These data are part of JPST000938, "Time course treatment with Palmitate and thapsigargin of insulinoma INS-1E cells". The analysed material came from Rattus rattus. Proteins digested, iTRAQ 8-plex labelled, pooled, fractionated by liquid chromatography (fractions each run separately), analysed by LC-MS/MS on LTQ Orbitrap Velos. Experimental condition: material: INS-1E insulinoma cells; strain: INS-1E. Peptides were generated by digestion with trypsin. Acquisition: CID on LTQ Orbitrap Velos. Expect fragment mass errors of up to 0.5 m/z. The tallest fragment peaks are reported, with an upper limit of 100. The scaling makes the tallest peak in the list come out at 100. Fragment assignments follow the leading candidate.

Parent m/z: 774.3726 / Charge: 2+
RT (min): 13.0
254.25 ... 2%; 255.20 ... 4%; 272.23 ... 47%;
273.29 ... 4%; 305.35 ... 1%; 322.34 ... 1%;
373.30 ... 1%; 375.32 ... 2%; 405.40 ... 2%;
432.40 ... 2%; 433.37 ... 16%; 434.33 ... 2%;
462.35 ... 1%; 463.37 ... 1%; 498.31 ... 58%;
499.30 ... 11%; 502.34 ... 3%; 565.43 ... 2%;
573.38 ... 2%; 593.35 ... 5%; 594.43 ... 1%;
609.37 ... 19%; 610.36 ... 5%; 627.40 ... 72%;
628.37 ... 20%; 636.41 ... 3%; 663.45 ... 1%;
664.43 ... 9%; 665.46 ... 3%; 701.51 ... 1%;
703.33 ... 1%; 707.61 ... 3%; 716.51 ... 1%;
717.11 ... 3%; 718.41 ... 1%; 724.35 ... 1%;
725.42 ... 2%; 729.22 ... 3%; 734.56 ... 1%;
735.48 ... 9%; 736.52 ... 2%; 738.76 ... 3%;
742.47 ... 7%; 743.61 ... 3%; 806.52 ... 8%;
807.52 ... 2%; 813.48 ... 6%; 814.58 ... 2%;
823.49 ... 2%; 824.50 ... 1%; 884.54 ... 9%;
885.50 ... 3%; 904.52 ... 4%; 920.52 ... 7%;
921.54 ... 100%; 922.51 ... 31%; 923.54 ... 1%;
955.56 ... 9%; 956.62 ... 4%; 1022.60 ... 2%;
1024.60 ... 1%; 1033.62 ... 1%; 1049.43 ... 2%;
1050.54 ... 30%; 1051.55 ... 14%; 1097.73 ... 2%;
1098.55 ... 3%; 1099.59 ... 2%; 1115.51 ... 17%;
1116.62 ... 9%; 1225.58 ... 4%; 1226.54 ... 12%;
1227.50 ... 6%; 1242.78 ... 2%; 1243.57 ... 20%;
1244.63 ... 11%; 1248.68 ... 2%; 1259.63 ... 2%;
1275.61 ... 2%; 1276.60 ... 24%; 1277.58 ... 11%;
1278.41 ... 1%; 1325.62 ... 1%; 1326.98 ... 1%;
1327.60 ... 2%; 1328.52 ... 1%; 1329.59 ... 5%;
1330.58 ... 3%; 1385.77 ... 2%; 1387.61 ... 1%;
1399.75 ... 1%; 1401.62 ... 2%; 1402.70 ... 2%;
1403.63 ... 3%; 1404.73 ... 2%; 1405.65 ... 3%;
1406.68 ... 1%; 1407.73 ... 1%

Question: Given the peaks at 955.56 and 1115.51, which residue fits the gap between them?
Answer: The difference is 159.95, which corresponds to cysteine (C) with carbamidomethylation, residue mass 160.03.

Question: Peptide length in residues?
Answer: Peptide length = 11 residues.

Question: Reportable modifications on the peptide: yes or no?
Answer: Yes. Modification(s): an iTRAQ 8-plex tag on the N-terminus and carbamidomethylation on C2.

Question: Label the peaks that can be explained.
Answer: 255.20: y2-NH3, 272.23: y2, 433.37: b1, 434.33: b1 iso1, 498.31: y4, 499.30: y4 iso1, 565.43: a2, 593.35: b2, 594.43: b2 iso1, 609.37: y5-H2O, 627.40: y5, 628.37: y5 iso1, 636.41: a3, 664.43: b3, 665.46: b3 iso1, 707.61: a4, 735.48: b4, 736.52: b4 iso1, 742.47: y6, 743.61: y6 iso1, 806.52: b5, 807.52: b5 iso1, 813.48: y7, 814.58: y7 iso1, 884.54: y8, 885.50: y8 iso1, 904.52: b6-NH3, 921.54: b6, 922.51: b6 iso1, 955.56: y9, 956.62: y9 iso1, 1050.54: b7, 1051.55: b7 iso1, 1098.55: y10-NH3, 1099.59: y10-NH3 iso1, 1115.51: y10, 1116.62: y10 iso1, 1276.60: b9, 1277.58: b9 iso1

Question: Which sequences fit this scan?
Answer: [iTRAQ8plex]-QC[Carbamidomethyl]AAADEPEPR
Assignment confidence: 0.99

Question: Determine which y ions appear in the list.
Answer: y2, y4, y5, y6, y7, y8, y9 and y10.